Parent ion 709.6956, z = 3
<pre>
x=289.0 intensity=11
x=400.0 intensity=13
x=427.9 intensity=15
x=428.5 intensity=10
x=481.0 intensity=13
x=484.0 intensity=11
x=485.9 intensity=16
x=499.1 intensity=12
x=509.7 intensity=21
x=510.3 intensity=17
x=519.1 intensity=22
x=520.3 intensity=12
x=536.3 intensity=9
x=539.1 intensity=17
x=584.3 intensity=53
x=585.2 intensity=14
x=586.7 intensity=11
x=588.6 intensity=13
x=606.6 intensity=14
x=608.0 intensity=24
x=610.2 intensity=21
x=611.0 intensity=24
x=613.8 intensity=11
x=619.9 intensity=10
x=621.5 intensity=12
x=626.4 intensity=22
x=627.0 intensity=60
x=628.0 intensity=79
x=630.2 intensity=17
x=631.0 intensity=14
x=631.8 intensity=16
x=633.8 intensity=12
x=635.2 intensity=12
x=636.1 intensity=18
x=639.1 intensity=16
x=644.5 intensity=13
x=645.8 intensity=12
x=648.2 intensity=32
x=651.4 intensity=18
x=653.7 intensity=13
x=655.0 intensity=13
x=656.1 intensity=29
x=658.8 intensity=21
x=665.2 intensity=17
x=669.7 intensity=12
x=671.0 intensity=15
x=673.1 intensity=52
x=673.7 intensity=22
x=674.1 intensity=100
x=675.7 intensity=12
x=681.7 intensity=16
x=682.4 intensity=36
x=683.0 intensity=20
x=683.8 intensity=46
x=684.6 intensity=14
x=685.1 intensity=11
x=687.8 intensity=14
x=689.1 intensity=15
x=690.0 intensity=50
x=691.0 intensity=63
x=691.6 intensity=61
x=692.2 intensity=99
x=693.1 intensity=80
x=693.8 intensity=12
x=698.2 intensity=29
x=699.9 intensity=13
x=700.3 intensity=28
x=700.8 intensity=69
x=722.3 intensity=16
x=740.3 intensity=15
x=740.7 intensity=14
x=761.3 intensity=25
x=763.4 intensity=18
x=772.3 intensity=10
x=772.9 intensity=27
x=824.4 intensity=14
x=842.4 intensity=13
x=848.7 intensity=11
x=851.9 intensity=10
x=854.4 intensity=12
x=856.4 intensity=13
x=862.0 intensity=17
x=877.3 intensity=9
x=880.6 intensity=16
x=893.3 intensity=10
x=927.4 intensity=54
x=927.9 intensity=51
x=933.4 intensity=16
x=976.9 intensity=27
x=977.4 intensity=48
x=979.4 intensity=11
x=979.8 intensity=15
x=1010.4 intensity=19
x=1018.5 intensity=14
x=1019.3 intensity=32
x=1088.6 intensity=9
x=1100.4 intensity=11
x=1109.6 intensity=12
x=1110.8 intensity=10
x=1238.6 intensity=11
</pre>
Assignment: VAVEGQPESIVQEIENMVR [90%]
Elemental formula: C90H151N25O32S
Monoisotopic mass: 2126.0678 Da
Precursor mass error: -1.3 ppm
Bonds covered: 9 of 18
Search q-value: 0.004
Observed mass: 2126.065 Da
Explained peaks:
519.1	y4+
584.3	b6+
585.2	b6+ isotope
648.2	y5+
683.8	b13++
740.3	b14++
761.3	y6+
772.3	y13++
862.0	b16++
927.4	b17++
977.4	b18++
1010.4	b10+
1018.5	y8+
1109.6	b11+
1110.8	b11+ isotope

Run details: Peptides were generated by digestion with trypsin. Fragmentation by CID. MS2 resolution: low (0.5 m/z tolerance).